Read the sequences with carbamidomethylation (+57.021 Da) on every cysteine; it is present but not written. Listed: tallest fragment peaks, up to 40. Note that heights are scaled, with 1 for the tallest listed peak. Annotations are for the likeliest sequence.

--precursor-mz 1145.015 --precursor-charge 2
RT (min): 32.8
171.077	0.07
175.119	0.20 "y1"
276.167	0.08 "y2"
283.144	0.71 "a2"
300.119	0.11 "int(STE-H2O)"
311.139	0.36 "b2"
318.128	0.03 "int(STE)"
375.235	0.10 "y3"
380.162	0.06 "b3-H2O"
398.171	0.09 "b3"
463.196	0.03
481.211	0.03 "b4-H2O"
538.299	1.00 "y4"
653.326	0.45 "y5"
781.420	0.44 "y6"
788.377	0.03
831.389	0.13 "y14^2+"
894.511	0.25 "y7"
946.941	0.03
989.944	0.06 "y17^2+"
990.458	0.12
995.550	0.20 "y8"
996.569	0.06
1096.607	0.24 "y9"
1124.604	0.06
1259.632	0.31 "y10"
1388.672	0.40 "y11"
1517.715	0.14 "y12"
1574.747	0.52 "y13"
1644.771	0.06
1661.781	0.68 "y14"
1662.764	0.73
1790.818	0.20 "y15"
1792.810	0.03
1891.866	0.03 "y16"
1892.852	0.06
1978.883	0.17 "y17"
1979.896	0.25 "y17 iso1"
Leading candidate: FYSTESGEEM[+31.9898]TTLKDYVTR (strong)
Molecular formula: C98H149N23O38S | Calculated mass: 2288.0155 Da | Explained intensity: 85% | Cleavages seen: 17 of 18 | Taxon: Leishmania mexicana | Observed mass: 2288.015 Da | Stretches of unproven order: F1-Y2

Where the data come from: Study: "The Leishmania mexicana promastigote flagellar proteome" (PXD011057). The sample originates from Leishmania mexicana MHOM/GT/2001/U1103. Sample conditions: run type: fraction series; time: promastigote stage; material: deflagellated cell bodies; extract: detergent-soluble (1% octylglucoside supernatant); fraction: gel slice 3. The peptides come from proteins digested with trypsin. The data come from Q Exactive.